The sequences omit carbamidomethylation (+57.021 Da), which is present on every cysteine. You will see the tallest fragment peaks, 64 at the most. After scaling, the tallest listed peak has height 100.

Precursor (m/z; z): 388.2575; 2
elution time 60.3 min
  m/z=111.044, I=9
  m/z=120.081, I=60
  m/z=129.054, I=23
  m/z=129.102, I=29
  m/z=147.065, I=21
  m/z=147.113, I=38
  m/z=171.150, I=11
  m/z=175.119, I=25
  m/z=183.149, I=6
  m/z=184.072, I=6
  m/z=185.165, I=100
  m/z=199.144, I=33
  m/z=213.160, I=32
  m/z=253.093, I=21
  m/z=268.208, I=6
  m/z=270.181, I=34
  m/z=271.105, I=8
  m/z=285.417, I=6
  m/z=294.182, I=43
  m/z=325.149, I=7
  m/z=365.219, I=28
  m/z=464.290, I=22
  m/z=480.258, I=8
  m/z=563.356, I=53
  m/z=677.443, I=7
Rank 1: VIVVAFK
Certainty: 99%
PTMs: none | Elemental formula: C39H66N8O8 | Precursor error: +0.1 ppm | From protein: Uncharacterized protein (A0A3Q7FTJ4) | Position in protein: 269-275 | Protein's organism: Solanum lycopersicum
Annotation:
| m/z | ion |
|---|---|
| 120.081 | immonium F |
| 129.102 | y1-H2O |
| 147.113 | y1 |
| 171.150 | int(VV-CO) |
| 185.165 | a2 |
| 199.144 | int(VV) |
| 213.160 | b2 |
| 270.181 | int(VVA) |
| 294.182 | y2 |
| 365.219 | y3 |
| 464.290 | y4 |
| 563.356 | y5 |

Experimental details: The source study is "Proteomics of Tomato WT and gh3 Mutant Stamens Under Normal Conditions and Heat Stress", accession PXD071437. The sample was taken from Solanum lycopersicum. The protease used was trypsin. These spectra were measured on Q Exactive.